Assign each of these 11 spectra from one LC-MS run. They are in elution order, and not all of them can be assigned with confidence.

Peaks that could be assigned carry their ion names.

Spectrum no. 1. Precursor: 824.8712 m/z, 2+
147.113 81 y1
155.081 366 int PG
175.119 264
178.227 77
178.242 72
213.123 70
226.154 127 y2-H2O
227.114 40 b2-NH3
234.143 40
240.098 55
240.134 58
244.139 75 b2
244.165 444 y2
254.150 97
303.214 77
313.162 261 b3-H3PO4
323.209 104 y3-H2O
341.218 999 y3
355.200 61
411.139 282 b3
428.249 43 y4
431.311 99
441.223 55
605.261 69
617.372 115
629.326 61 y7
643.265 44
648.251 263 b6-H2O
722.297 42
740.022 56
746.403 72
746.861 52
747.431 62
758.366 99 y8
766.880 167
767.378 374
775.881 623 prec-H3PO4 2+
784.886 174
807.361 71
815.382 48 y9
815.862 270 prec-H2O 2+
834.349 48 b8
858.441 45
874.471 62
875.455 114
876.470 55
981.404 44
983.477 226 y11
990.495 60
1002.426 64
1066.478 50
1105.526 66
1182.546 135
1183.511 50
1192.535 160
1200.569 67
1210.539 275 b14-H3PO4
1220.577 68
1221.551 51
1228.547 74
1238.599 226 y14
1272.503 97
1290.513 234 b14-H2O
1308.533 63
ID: SRS[Phospho]PGTPAGEGSGSPPK - 98%
Modifications: phosphorylation on S3

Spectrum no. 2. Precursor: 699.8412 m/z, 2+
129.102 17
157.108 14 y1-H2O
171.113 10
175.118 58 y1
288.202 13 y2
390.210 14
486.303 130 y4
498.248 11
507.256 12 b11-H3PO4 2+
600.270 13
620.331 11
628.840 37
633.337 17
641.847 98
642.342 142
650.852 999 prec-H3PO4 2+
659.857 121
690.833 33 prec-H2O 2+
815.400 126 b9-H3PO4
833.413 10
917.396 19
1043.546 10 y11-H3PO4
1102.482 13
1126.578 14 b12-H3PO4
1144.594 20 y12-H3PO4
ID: RTATSASAS[Phospho]PTLR - 65% or RTATSAS[Phospho]ASPTLR - 10% or RTATS[Phospho]ASASPTLR - 10%

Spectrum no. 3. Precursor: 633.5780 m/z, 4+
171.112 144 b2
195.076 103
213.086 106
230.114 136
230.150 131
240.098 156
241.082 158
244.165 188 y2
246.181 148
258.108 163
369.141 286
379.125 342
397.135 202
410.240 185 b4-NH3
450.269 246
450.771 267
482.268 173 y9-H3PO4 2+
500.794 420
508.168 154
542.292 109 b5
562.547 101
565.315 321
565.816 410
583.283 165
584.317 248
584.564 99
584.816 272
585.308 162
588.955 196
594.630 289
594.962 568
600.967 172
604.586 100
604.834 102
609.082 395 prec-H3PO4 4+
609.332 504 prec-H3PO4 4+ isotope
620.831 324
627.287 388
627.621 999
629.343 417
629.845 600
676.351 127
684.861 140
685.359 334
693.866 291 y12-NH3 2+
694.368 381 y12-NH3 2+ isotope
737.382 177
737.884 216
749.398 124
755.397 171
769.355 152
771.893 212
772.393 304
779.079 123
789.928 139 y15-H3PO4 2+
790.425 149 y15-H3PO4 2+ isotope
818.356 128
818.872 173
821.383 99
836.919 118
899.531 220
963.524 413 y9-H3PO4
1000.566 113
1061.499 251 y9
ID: VAQKDQGKSEGITKPSLQQPS[Phospho]PK - 60%

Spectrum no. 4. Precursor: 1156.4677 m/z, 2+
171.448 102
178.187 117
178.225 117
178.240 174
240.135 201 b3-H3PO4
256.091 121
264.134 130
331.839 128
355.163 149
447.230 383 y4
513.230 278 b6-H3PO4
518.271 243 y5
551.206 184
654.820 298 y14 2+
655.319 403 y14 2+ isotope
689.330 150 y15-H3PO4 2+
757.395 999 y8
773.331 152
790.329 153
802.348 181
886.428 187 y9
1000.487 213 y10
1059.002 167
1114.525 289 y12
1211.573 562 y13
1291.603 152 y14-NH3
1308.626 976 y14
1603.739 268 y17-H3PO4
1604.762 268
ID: AS[Phospho]VASDPES[Phospho]PPGGNEPAAASGQR - 50% or ASVAS[Phospho]DPES[Phospho]PPGGNEPAAASGQR - 50%

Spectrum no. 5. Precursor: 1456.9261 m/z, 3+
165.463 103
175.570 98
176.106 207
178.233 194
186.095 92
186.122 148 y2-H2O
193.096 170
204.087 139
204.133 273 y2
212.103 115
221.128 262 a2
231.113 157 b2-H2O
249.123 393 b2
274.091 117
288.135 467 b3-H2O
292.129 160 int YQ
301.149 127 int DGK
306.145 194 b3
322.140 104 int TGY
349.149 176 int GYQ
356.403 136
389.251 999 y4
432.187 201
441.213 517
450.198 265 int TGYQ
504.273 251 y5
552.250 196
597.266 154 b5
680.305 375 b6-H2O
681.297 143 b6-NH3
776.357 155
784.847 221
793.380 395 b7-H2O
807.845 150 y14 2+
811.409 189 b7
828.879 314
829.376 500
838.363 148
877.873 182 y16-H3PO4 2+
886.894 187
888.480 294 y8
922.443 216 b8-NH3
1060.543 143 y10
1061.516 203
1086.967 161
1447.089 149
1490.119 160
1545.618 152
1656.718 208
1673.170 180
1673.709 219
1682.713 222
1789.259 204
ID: FTGYQTIQQQSSSETEGEGGNTADAS[Phospho]S[Phospho]EEEGDRVEDGKGK - 25% or FTGYQTIQQQS[Phospho]SSETEGEGGNTADASS[Phospho]EEEGDRVEDGKGK - 5% or FTGYQTIQQQSSS[Phospho]ETEGEGGNTADASS[Phospho]EEEGDRVEDGKGK - 5% or FTGYQTIQQQSS[Phospho]SETEGEGGNTADASS[Phospho]EEEGDRVEDGKGK - 5%

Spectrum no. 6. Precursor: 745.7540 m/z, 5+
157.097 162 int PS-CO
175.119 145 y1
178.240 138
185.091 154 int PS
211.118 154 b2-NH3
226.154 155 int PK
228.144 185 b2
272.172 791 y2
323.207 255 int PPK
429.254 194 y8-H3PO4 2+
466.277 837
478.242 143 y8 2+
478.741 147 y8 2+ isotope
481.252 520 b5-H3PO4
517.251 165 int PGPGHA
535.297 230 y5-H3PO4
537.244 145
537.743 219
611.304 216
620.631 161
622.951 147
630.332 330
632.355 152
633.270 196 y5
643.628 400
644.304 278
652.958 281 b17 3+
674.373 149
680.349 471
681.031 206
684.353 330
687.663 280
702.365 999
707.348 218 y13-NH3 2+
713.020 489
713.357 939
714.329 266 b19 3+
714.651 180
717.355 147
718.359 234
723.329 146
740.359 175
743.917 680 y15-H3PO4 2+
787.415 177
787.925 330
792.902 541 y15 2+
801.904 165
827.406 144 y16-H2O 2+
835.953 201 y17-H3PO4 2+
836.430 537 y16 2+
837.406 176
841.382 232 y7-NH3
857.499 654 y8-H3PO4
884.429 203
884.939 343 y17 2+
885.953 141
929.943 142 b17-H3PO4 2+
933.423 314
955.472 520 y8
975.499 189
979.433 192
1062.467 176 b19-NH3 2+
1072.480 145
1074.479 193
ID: ARPSS[Phospho]PSTTWHRPASPC[Carbamidomethyl]PSPGPGHALPPKPPS[Phospho]PR - 60% or ARPS[Phospho]SPSTTWHRPASPC[Carbamidomethyl]PSPGPGHALPPKPPS[Phospho]PR - 20% or ARPSSPSTTWHRPAS[Phospho]PC[Carbamidomethyl]PSPGPGHALPPKPPS[Phospho]PR - 5%

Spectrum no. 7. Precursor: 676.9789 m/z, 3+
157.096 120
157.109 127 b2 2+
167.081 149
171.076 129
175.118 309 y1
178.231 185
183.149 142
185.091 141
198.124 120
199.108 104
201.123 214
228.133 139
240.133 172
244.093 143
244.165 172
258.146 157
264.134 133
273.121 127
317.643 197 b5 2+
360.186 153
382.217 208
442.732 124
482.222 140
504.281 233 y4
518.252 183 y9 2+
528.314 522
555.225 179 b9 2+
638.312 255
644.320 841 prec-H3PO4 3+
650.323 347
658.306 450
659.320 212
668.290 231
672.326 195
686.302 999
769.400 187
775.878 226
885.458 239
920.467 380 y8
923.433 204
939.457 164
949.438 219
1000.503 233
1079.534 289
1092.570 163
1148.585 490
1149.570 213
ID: RRS[Phospho]PGLC[Carbamidomethyl]SDSSLEESLR - 85%
Modifications: phosphorylation on S3 and carbamidomethylation on C7

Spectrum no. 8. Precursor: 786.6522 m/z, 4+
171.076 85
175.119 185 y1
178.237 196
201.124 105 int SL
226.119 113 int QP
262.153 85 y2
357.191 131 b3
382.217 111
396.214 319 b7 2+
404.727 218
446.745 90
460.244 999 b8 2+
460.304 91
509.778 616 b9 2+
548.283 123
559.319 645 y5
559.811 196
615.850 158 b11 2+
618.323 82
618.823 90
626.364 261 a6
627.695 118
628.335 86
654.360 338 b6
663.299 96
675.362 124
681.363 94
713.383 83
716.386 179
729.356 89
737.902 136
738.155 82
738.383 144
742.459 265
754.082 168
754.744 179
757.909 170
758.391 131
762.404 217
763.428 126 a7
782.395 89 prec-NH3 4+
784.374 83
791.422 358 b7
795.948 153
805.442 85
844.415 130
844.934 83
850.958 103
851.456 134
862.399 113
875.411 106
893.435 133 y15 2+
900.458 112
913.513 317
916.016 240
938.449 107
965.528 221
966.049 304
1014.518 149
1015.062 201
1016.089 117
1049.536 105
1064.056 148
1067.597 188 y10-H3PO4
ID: RAEPSLHQVVLQPSRLS[Phospho]PLTQS[Phospho]PLSSR - 70% or RAEPSLHQVVLQPS[Phospho]RLSPLTQS[Phospho]PLSSR - 15%

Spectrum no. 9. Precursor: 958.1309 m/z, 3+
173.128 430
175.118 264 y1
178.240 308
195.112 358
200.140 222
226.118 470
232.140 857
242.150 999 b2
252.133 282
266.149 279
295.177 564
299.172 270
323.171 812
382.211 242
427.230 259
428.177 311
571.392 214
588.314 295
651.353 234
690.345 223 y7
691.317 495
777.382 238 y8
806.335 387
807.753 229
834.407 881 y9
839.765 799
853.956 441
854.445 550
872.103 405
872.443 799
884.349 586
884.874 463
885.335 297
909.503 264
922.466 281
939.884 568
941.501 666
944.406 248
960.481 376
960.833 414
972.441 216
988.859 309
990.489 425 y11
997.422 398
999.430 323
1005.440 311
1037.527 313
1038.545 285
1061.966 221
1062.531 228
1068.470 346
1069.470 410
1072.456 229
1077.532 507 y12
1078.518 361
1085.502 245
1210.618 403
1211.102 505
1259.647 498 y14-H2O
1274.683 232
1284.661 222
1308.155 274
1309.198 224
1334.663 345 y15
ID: IQIPDSQPQS[Phospho]PGPLGSLSGVGSSGGLSNR - 70% or IQIPDS[Phospho]QPQSPGPLGSLSGVGSSGGLSNR - 20%

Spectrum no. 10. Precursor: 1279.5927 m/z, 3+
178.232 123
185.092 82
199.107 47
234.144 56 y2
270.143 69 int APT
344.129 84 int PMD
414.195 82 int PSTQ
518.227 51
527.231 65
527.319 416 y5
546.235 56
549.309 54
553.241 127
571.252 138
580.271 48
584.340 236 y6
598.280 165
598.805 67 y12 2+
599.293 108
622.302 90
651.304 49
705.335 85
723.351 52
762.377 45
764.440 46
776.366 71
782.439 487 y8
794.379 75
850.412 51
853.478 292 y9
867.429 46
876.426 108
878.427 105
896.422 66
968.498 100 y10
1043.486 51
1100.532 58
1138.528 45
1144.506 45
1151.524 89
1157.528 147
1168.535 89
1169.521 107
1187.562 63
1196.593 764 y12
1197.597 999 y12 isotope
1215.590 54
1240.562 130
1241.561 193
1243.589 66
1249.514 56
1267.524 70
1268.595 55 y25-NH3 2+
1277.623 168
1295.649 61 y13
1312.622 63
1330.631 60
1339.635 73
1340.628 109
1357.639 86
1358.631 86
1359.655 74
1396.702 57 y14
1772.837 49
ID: TSPSSFPS[Phospho]PSTQPPGPSWTATFDTVPMDAPTGPPVSK - 20% or TSPSSFPSPSTQPPGPSWTAT[Phospho]FDTVPMDAPTGPPVSK - 15% or TSPSSFPSPSTQPPGPS[Phospho]WTATFDTVPMDAPTGPPVSK - 15% or TS[Phospho]PSSFPSPSTQPPGPSWTATFDTVPMDAPTGPPVSK - 10%

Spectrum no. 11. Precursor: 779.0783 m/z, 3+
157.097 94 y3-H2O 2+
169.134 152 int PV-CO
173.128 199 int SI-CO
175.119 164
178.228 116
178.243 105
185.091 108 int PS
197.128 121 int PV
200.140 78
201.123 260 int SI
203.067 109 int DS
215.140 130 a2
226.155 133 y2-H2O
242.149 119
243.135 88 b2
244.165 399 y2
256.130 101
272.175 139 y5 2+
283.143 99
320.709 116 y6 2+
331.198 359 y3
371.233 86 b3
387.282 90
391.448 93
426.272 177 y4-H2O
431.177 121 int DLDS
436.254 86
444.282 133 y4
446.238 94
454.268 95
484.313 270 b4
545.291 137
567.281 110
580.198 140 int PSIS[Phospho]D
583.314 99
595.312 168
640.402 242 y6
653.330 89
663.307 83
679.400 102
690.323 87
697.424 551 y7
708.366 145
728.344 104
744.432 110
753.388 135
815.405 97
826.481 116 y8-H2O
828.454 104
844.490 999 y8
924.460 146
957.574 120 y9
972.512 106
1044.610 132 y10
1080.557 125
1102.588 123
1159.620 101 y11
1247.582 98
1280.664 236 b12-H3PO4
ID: IEKLPSIS[Phospho]DLDSIFGPVLSPK - 50% or IEKLPS[Phospho]ISDLDSIFGPVLSPK - 50%

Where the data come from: The sample was obtained from Mus musculus. Cleaved with trypsin. Mass spectrometer: Orbitrap Fusion Lumos. Fragmentation method: HCD.